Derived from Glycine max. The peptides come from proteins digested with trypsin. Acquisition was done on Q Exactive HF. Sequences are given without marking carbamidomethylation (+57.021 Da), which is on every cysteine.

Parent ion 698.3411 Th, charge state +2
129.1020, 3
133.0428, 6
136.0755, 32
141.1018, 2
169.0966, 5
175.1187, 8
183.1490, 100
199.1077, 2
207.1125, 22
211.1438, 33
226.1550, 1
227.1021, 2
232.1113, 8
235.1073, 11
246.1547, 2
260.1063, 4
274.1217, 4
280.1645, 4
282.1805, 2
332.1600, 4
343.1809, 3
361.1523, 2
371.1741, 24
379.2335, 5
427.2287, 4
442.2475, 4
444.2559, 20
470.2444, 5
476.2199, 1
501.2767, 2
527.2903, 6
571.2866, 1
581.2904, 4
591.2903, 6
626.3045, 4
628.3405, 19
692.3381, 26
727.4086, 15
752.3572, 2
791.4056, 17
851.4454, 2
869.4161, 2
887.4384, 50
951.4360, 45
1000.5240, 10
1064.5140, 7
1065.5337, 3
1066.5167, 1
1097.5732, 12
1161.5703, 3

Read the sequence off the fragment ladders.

From precursor m/z 698.3411 and charge 2+, the neutral mass comes to 1394.668 Da.

y series, C-terminal residue first, counted from water plus a proton (19.018):
y1 175.1187: +156.1009 = R
y2 246.1547: +71.0360 = A
y4 444.2559: +198.1012 = a gap that fits P + T (order open)
y5 591.2903: +147.0344 = M(+15.99)
y6 692.3381: +101.0478 = T
y7 791.4056: +99.0675 = V
y8 951.4360: +160.0304 = C(+57.02)
y9 1064.5140: +113.0780 = L/I
y10 1161.5703: +97.0563 = P
What remains between the final y ion and the whole peptide (MH+)? 234.10 = a gap that fits A + Y, or F + S, or H + P (order open)

In the b series, reading runs from the N-terminus and begins at a proton (1.007):
b2 235.1073: +234.1000 = a gap that fits A + Y, or F + S, or H + P (order open)
b3 332.1600: +97.0527 = P

Partial sequence: (234.1000 Da)PLCVTM[+15.9949](198.1012 Da)AR. L is written for L/I.

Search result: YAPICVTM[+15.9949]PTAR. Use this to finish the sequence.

234.1000 = YA (calculated 234.100)
198.1012 = PT (calculated 198.100)
Peptide mass: 1394.669 Da (calculated).

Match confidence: near certain, 99%
Fragment assignments: imm(C(cam)) 133.0428; imm(Y) 136.0755; y1 175.1187; a2 207.1125; b2 235.1073; y2 246.1547; internal-API 282.1805; b3 332.1600; internal-CVT 361.1523; internal-PIC 371.1741; b4-H2O 427.2287; y4 444.2559; internal-PICV 470.2444; y8 2+ 476.2199; y5-CH4SO 527.2903; internal-PICVT 571.2866; y10 2+ 581.2904; y5 591.2903; y6-CH4SO 628.3405; y6 692.3381; y7-CH4SO 727.4086; y7 791.4056; y8-CH4SO 887.4384; y8 951.4360; y9-CH4SO 1000.5240; y9 1064.5140; y10-CH4SO 1097.5732; y10 1161.5703